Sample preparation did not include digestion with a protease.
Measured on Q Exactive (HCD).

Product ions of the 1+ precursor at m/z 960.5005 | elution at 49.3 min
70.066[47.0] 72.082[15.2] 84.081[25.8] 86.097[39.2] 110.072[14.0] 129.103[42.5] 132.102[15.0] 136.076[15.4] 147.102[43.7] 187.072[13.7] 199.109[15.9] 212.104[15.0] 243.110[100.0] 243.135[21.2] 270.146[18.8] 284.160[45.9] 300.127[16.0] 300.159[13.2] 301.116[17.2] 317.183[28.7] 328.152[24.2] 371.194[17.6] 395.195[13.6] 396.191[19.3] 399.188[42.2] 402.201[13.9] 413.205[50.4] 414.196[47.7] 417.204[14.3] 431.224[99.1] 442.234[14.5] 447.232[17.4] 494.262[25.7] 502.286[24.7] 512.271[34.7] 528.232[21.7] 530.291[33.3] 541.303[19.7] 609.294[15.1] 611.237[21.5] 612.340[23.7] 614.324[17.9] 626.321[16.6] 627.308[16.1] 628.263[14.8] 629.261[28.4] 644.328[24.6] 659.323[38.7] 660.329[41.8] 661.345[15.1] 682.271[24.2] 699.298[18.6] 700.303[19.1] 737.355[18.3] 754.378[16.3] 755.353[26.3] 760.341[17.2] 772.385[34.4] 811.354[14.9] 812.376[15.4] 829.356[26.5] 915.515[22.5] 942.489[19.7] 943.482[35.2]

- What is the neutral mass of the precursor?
  Applying (m/z − 1.00728) × 1 yields 959.493 Da.

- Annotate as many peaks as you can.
  72.082: Imm-V, 86.097: Imm-L/I, 132.102: y1+, 243.135: b2+, 317.183: y3+, 402.201: internal STVN, 413.205: b4-H2O+, 414.196: y4-NH3+, 431.224: y4+, 512.271: b5-H2O+, 626.321: b6-H2O+, 644.328: b6+, 754.378: b7-H2O+, 755.353: b7-NH3+, 772.385: b7+, 812.376: b8-NH3+, 942.489: parent-H2O+, 943.482: parent-NH3+

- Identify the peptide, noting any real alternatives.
  LESTVNQGL - almost certain

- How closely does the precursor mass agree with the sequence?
  Expected m/z 960.4997; deviation +0.9 ppm.

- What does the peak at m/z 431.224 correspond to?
  m/z 431.224 is due to y4+, that is, the last 4 residues (NQGL), charge 1+.

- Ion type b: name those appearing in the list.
  b2, b6 and b7.

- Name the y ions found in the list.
  y1, y3 and y4.